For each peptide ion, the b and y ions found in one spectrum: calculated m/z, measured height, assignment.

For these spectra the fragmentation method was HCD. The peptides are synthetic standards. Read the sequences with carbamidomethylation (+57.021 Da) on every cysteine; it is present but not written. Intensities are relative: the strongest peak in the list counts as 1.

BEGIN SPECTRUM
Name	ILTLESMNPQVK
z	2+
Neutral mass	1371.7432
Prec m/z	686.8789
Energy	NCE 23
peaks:
147.113|0.23 [y1]
227.175|0.68 [b2]
246.181|0.08 [y2]
328.223|0.44 [b3]
374.240|0.02 [y3]
441.307|0.11 [b4]
466.729|0.03 [y8++]
471.293|0.62 [y4]
523.271|0.05 [y9++]
570.350|0.23 [b5]
573.795|0.53 [y10++]
585.336|0.32 [y5]
630.337|0.14 [y11++]
657.382|0.05 [b6]
716.376|0.30 [y6]
788.422|0.06 [b7]
803.408|0.85 [y7]
902.465|0.17 [b8]
932.451|0.95 [y8]
1045.535|0.42 [y9]
1127.577|0.03 [b10]
1146.582|1.00 [y10]
1226.645|0.12 [b11]
1259.666|0.05 [y11]
END SPECTRUM

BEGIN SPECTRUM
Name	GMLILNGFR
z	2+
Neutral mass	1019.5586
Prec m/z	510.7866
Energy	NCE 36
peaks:
175.119|0.13 [y1]
189.069|0.42 [b2]
302.153|0.30 [b3]
322.187|0.02 [y2]
379.209|0.09 [y3]
415.237|0.02 [b4]
493.252|0.33 [y4]
606.336|1.00 [y5]
719.420|0.57 [y6]
832.504|0.33 [y7]
END SPECTRUM

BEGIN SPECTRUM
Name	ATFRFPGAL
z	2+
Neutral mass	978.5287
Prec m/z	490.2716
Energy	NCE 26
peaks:
132.102|0.48 [y1]
173.092|0.23 [b2]
203.139|0.18 [y2]
312.169|0.02 [b5++]
357.213|0.25 [y4]
360.695|0.05 [b6++]
389.206|0.14 [b7++]
404.229|0.05 [y7++]
424.724|0.37 [b8++]
454.753|0.10 [y8++]
476.262|0.09 [b4]
504.282|0.06 [y5]
660.383|0.14 [y6]
777.404|0.47 [b7]
807.451|0.68 [y7]
848.441|1.00 [b8]
908.499|0.05 [y8]
END SPECTRUM

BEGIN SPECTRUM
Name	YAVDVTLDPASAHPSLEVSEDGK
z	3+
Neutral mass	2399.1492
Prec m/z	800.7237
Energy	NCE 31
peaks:
147.113|0.10 [y1]
204.134|0.25 [y2]
235.108|0.94 [b2]
319.161|0.13 [y3]
334.176|0.08 [b3]
448.204|0.04 [y4]
449.203|0.37 [b4]
535.236|0.17 [y5]
548.271|0.05 [b5]
599.291|0.03 [y11++]
634.304|0.09 [y6]
649.319|0.03 [b6]
678.326|0.08 [y13++]
713.844|0.03 [y14++]
762.370|1.00 [y15++]
762.870|0.84 [b15++]
819.884|0.26 [y16++]
876.431|0.24 [y8]
877.430|0.09 [b8]
926.950|0.39 [y18++]
963.463|0.07 [y9]
976.484|0.08 [y19++]
976.984|0.06 [b19++]
1033.997|0.15 [y20++]
1060.516|0.72 [y10]
1083.532|0.06 [y21++]
1197.575|0.16 [y11]
1268.612|0.05 [y12]
1340.648|0.04 [b13]
1355.644|0.07 [y13]
1523.734|0.19 [y15]
1524.733|0.13 [b15]
1638.761|0.06 [y16]
END SPECTRUM

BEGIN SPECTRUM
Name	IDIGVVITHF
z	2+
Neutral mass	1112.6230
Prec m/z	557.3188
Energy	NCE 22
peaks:
166.086|0.06 [y1]
229.118|0.71 [b2]
303.145|0.10 [y2]
342.202|0.28 [b3]
358.211|0.02 [y6++]
399.224|0.18 [b4]
404.193|0.19 [y3]
443.263|0.53 [y8++]
474.779|0.11 [b9++]
498.292|0.42 [b5]
500.777|0.01 [y9++]
517.277|0.37 [y4]
597.361|0.16 [b6]
616.345|0.98 [y5]
710.445|0.04 [b7]
715.414|0.22 [y6]
772.435|1.00 [y7]
885.519|0.58 [y8]
948.551|0.04 [b9]
1000.546|0.25 [y9]
END SPECTRUM

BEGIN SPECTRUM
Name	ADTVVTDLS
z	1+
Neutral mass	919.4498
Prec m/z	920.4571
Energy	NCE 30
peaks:
187.071|0.06 [b2]
219.134|0.11 [y2]
288.119|0.74 [b3]
387.187|1.00 [b4]
486.256|0.28 [b5]
587.304|0.11 [b6]
702.330|0.14 [b7]
END SPECTRUM

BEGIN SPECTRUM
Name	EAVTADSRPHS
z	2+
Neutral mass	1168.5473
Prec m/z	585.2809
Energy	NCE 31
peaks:
201.087|0.68 [b2]
243.109|0.02 [y2]
292.151|0.02 [y5++]
300.155|0.15 [b3]
340.162|0.07 [y3]
385.183|0.05 [y7++]
401.203|0.05 [b4]
435.707|0.30 [y8++]
485.241|0.21 [y9++]
496.263|0.04 [y4]
520.760|0.06 [y10++]
532.760|0.05 [b10++]
583.295|0.44 [y5]
698.322|0.40 [y6]
769.359|0.52 [y7]
830.400|0.04 [b8]
870.406|1.00 [y8]
969.475|0.18 [y9]
END SPECTRUM

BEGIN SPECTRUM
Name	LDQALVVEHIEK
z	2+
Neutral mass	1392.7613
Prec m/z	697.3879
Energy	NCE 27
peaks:
147.113|0.29 [y1]
229.118|0.18 [b2]
276.155|0.18 [y2]
357.177|0.47 [b3]
389.239|0.12 [y3]
428.214|0.59 [b4]
526.298|0.24 [y4]
541.298|0.29 [b5]
583.332|0.29 [y10++]
640.366|0.18 [b6]
640.846|0.24 [y11++]
655.341|0.29 [y5]
754.409|0.88 [y6]
853.478|1.00 [y7]
966.562|0.76 [y8]
1005.536|0.12 [b9]
1037.599|0.47 [y9]
1118.620|0.12 [b10]
1247.663|0.18 [b11]
END SPECTRUM

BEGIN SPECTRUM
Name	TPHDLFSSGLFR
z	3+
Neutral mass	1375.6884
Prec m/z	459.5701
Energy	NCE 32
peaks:
175.119|0.22 [y1]
199.108|0.05 [b2]
218.139|0.03 [y3++]
226.100|0.04 [b4++]
282.642|0.03 [b5++]
290.166|0.04 [y5++]
322.187|0.50 [y2]
336.167|0.04 [b3]
399.693|0.01 [b7++]
435.271|0.27 [y3]
451.194|0.26 [b4]
492.293|1.00 [y4]
564.278|0.34 [b5]
579.325|0.83 [y5]
666.357|0.68 [y6]
711.346|0.09 [b6]
798.378|0.02 [b7]
813.425|0.03 [y7]
942.432|0.01 [b9]
END SPECTRUM

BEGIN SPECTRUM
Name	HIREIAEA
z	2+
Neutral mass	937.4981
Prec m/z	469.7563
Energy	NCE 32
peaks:
219.098|0.06 [y2]
251.150|0.16 [b2]
268.651|0.49 [b4++]
290.135|0.03 [y3]
325.193|0.54 [b5++]
360.711|0.95 [b6++]
407.251|0.04 [b3]
425.233|1.00 [b7++]
536.294|0.21 [b4]
649.378|0.38 [b5]
688.362|0.46 [y6]
720.415|0.83 [b6]
801.446|0.62 [y7]
849.458|0.28 [b7]
END SPECTRUM

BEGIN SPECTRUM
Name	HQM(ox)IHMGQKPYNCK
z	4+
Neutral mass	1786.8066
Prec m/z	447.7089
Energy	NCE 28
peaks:
147.113|0.25 [y1]
266.125|0.12 [b2]
307.143|0.19 [y2]
332.155|0.56 [b5++]
341.155|0.94 [y5++]
397.675|0.06 [b6++]
405.202|0.12 [y6++]
413.160|0.06 [b3]
421.186|0.31 [y3]
421.530|0.25 [y10+++]
426.186|0.19 [b7++]
490.215|0.31 [b8++]
497.742|0.25 [y8++]
508.237|0.12 [y12+++]
526.244|0.25 [b4]
554.263|0.56 [b9++]
563.263|1.00 [y9++]
584.250|0.44 [y4]
631.792|0.19 [y10++]
663.303|0.19 [b5]
681.302|1.00 [y5]
809.397|0.12 [y6]
851.365|0.06 [b7]
END SPECTRUM